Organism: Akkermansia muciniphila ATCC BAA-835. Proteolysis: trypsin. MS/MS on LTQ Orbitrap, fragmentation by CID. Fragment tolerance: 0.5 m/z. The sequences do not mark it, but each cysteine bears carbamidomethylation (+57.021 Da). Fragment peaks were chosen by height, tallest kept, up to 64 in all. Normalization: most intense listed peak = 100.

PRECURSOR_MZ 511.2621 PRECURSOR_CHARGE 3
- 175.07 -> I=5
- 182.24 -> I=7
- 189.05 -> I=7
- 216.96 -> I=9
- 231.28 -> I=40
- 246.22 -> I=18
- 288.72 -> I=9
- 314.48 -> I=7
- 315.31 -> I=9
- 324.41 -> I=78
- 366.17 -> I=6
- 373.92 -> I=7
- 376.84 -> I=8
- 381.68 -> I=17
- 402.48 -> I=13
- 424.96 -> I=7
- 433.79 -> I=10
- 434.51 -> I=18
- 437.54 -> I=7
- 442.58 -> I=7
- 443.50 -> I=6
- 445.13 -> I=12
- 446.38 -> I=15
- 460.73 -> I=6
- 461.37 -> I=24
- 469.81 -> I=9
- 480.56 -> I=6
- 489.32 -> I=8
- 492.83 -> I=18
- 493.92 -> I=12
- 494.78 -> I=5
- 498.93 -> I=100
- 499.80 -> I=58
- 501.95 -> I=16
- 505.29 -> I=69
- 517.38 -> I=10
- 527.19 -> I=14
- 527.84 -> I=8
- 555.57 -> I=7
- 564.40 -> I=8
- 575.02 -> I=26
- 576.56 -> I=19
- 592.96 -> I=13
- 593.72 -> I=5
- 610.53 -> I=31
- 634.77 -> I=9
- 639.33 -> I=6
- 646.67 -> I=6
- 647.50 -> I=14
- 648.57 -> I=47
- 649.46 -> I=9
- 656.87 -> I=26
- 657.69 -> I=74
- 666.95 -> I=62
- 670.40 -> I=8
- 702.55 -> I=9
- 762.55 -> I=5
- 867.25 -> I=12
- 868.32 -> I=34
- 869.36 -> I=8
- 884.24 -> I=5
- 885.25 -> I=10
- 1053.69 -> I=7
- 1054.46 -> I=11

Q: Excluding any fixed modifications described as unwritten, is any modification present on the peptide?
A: None to report.

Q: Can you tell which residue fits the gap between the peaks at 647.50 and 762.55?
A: For a gap of 115.05, the match is aspartate (D), with residue mass 115.03.

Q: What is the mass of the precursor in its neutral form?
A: 1530.764 Da = 3 × (m/z − 1.00728).

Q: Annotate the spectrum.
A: 175.07 is y1+ +R | 246.22 is y2+ +A | 461.37 is y4+ +SK | 231.28 is y4++ | 576.56 is y5+ +D | 288.72 is y5++ | 647.50 is y6+ +A | 324.41 is y6++ | 762.55 is y7+ +D | 381.68 is y7++ | 446.38 is y8++ +E | 575.02 is y10++ +KE | 610.53 is y11++ +A | 666.95 is y12++ +L | 445.13 is y12+++ | 702.55 is y13++ +A | 501.95 is y9-H2O++ | 182.24 is b2-H2O+ | 376.84 is b7-H2O++ | 434.51 is b8-H2O++ | 469.81 is b9-H2O++ | 670.40 is b13-H2O++ | 505.29 is parent-H2O+++

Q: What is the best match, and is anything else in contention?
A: QALAKEEDADSKAR [99%]